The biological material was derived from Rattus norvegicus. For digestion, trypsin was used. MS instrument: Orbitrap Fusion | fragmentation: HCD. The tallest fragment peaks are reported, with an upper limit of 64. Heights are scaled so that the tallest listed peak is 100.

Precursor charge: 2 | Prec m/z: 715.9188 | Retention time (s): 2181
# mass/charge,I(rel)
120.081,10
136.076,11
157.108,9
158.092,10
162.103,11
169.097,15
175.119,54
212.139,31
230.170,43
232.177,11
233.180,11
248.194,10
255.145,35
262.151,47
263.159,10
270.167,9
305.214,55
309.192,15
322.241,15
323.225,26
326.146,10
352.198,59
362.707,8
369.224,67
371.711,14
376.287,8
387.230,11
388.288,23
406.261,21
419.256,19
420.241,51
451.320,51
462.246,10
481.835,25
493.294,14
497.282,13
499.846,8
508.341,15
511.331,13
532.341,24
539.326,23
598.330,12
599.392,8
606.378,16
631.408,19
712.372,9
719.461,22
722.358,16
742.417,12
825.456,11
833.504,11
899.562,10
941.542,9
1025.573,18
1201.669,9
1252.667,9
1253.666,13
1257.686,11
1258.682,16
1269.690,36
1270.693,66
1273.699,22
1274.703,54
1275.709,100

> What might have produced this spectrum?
{"[TMTpro]-TSLLNTQPPR": 0.99}

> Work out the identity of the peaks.
y1 at 175.119 | y3 at 369.224 | y4 at 497.282 | y5 at 598.330 | y6 at 712.372 | y7 at 825.456 | y9 at 1025.573 | b1 at 406.261 | b2 at 493.294 | b3 at 606.378 | b4 at 719.461 | b5 at 833.504 | y1-H2O at 157.108 | y1-NH3 at 158.092 | y2-NH3 at 255.145 | y3-NH3 at 352.198 | tag ion at 305.214

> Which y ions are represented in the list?
y1, y3, y4, y5, y6, y7 and y9.

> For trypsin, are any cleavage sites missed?
Missed sites: 0.

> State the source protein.
Cytoplasmic linker associated protein 1 (Clasp1, F1LNQ9), residues 1285 to 1294.